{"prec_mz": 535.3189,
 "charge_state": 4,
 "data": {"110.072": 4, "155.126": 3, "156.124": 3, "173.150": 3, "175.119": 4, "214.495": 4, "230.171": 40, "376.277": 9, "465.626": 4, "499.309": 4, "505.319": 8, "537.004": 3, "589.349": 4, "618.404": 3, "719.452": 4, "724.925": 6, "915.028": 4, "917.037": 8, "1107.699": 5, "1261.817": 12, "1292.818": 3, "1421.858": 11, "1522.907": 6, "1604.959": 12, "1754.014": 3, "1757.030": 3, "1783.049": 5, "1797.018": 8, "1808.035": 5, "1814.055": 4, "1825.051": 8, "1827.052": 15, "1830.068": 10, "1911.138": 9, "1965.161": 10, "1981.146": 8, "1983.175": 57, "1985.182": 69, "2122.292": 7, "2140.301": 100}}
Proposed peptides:
* [TMT6plex]-ISGSSTDFQK[TMT6plex]K[TMT6plex]PR: low, 60%
Observed mass: 2137.246 Da
Labelled peaks: 175.119 y1 | 230.171 intact tag | 1261.817 y6

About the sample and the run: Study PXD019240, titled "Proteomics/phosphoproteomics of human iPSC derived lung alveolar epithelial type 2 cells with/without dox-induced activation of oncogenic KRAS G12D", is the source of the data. This one is from Homo sapiens. The sample: strain: iPSC line with NKX2-1 GFP and SFTPC tdTomato reporters; material: iPSC-derived alveolar epithelial type 2 cells; genotype: doxycycline-inducible KRAS G12D in AAVS1; extract: whole proteome; tmt mix: doxycycline vs vehicle. Digest: trypsin. Data acquired on Q Exactive HF-X. The peak lists were processed by MaxQuant, which moves fragments of known charge to their 1+ m/z.